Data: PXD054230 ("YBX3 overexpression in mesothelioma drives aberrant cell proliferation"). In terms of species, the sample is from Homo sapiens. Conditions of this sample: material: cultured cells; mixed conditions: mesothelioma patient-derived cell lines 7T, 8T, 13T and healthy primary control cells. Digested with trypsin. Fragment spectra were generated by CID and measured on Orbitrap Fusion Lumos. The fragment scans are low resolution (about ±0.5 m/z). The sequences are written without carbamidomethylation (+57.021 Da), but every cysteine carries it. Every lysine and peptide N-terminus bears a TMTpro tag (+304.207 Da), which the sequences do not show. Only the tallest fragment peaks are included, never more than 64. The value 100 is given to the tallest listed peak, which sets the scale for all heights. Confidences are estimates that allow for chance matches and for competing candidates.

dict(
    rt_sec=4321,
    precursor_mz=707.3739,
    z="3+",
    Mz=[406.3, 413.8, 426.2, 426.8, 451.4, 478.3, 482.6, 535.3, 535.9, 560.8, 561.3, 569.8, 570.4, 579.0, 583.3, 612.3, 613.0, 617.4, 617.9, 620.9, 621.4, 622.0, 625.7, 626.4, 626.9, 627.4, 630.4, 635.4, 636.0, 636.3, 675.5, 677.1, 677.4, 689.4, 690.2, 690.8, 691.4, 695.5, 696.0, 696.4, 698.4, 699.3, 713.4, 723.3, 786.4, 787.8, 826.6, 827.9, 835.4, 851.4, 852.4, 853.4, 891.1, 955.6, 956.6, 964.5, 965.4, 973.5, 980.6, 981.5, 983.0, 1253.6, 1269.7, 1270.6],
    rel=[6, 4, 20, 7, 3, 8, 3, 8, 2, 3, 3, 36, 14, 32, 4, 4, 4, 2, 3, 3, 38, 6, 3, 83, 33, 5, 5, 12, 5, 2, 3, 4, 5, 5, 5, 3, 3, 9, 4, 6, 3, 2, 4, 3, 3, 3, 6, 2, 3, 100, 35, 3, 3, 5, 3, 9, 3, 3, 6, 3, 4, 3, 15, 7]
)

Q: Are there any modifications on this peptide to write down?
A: Nope.

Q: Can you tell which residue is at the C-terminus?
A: The residue is arginine (R).

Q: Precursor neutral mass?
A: That works out to 2119.100 Da: (m/z − 1.00728) × 3.

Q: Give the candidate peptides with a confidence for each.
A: TPPLLENSLPQCYQR
Posterior probability: 99%
Other contenders: none close

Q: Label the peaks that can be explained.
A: 851.4 y(6), 626.4 y(4), 569.8 b(8)-H2O 2+, 852.4 y(6) isotope, 579.0 b(8) 2+, 426.2 y(6) 2+, 1269.7 b(9), 635.4 b(9) 2+, 964.5 y(7), 695.5 b(4)-H2O or y(11)-H2O 2+, 535.3 b(7) 2+, 1270.6 b(9) isotope, 406.3 b(1), 826.6 b(5), 955.6 b(6), 713.4 b(4), 973.5 b(14) 2+, 965.4 y(7) isotope, 956.6 b(6) isotope

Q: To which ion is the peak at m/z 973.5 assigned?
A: m/z 973.5 = b(14) 2+; the first 14 residues (TPPLLENSLPQCYQ), charge 2+.